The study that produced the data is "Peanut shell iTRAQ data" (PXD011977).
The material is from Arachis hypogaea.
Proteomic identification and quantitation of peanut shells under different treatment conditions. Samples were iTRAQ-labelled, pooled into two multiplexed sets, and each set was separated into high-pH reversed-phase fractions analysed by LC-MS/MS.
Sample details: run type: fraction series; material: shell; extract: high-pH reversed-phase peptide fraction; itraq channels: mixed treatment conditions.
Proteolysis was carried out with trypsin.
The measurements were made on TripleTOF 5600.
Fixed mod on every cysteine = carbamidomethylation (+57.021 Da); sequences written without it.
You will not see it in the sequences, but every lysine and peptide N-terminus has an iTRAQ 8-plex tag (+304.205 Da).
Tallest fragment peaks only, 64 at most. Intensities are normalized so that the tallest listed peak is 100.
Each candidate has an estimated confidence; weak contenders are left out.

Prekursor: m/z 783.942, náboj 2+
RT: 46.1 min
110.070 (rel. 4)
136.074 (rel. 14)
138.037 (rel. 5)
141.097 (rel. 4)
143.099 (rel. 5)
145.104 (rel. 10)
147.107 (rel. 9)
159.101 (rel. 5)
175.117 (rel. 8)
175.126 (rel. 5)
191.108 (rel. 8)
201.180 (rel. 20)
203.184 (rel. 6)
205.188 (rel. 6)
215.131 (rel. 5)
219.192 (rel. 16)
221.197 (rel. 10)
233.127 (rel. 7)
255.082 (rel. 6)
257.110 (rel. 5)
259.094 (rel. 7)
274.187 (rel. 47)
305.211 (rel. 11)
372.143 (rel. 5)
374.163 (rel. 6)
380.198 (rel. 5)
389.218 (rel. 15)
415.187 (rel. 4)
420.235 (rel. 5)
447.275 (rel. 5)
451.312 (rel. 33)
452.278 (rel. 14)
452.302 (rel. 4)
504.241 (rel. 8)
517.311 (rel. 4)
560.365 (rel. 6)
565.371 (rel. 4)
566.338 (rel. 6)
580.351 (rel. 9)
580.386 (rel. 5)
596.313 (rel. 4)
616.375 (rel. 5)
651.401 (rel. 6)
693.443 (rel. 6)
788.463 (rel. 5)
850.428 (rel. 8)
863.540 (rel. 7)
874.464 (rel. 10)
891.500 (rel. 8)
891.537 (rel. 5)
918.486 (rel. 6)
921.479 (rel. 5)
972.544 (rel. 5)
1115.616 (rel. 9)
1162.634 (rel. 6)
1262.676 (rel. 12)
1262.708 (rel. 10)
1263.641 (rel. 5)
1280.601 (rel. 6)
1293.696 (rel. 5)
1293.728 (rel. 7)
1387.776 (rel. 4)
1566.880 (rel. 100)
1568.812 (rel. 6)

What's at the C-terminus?
It is arginine (R).

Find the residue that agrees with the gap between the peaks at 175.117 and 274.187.
The distance between the peaks is 99.070, which fits the residue mass of valine (V), 99.068.

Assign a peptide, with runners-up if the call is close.
FLQGLLSN[+0.9840]DVR
Estimated probability: 99%

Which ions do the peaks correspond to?
1566.880 -> prec | 274.187 -> y2 | 389.218 -> y3 | 452.278 -> b1 | 305.211 -> whole tag | 874.464 -> y8 | 1115.616 -> y10 | 175.117 -> y1 | 504.241 -> y4 | 863.540 -> b5 | 1293.696 -> b9 | 565.371 -> b2

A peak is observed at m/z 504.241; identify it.
The peak at m/z 504.241 comes from y4, that is, the last 4 residues (NDVR), charge 1+.

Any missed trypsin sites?
No, none.